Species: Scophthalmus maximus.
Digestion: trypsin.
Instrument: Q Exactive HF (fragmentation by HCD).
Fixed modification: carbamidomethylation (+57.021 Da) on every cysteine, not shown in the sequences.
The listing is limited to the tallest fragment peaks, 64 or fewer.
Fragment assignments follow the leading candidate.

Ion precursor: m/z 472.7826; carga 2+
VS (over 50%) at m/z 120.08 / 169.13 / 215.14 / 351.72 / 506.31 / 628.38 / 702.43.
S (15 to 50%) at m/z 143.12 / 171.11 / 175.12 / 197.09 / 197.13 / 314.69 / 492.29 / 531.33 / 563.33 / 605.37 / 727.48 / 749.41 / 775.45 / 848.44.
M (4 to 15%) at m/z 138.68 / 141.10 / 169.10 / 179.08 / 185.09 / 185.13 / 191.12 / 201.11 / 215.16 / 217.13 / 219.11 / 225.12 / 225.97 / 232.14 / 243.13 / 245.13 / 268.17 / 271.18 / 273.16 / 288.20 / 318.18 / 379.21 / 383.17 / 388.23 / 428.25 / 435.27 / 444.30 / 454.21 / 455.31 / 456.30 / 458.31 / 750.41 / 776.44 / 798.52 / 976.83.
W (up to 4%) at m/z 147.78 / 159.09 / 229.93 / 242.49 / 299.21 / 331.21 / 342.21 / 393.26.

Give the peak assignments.
175.12 [y1], 288.20 [y2], 435.27 [y3], 506.31 [y4], 605.37 [y5], 702.43 [y6], 351.72 [y6++], 243.13 [b2], 271.18 [y2-NH3], 225.12 [b2-H2O], 215.14 [a2], 143.12 [VA-CO internal], 169.13 [PV-CO internal], 171.11 [VA internal], 197.13 [PV internal], 268.17 [PVA internal], 120.08 [immonium F]

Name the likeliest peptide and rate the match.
{"ELPVAFLR": "99%"}
Probable second peptide in the scan: FAVGIIIGR/2 at m/z 473.30, with 219.11 [b2], 232.14 [y2], 318.18 [b3], 458.31 [y4], 727.48 [y7], 798.52 [y8]